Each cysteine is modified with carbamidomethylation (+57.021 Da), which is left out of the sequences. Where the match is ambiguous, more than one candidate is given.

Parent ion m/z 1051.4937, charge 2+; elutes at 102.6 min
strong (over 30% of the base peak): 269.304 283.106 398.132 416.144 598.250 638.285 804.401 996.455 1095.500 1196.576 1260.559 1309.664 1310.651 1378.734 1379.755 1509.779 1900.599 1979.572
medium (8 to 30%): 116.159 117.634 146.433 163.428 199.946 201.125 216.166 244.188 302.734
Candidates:
  EGNDISIITYGAMVQESM[Oxidation]K (prob. 0.55)
  something else (prob. 0.45)
Observed mass: 2100.973 Da
Fragment matches: 638.285 y5, 996.455 y9, 1260.559 y11, 416.144 b4, 283.106 b3-H2O, 398.132 b4-H2O, 598.250 b6-H2O

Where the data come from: The sample is from Staphylococcus aureus. Digestion enzyme: trypsin. The instrument used was Orbitrap Fusion Lumos.